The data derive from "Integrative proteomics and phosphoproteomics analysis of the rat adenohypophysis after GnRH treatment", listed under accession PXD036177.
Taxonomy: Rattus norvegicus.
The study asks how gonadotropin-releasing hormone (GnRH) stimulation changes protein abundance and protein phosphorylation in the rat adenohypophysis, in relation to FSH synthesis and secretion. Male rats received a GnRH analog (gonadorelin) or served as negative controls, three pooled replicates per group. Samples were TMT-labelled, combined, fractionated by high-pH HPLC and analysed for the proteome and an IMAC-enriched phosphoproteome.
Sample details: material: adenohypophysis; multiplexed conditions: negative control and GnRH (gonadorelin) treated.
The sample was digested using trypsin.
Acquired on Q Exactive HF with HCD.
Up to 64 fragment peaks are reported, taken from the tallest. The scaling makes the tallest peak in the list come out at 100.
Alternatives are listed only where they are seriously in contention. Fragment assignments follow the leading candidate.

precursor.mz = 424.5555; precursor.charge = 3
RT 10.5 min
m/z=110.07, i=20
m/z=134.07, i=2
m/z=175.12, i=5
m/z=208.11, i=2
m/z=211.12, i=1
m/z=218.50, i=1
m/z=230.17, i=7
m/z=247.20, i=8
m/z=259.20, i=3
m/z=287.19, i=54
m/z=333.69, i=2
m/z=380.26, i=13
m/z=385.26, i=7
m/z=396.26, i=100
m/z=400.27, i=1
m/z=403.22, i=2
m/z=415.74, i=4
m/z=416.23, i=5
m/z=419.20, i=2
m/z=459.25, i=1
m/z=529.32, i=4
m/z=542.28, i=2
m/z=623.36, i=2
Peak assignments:
175.12  y1
459.25  y3
400.27  b2
529.32  b3
333.69  b4^2+
542.28  y4-64
403.22  parent-64^3+
110.07  immonium H
230.17  intact tag
Peptide: [+229.1629]-AVEHM[+15.9949]FHR (confidence 90%)
Modified residues: a TMT 6/10/11-plex tag on the N-terminus and oxidation on M5; Chemical formula: C53[13C]4H87N16[15N]O14S; Calculated mass: 1270.6444 Da; Intensity explained: 17%; Cleavages seen: 5 of 7; Source protein: WASH complex subunit 4 (Washc4, A0ABK0LHS6); Location: 485-492; Organism: Rattus norvegicus; Order not fixed by the main ion series: A1-V2, F6-H7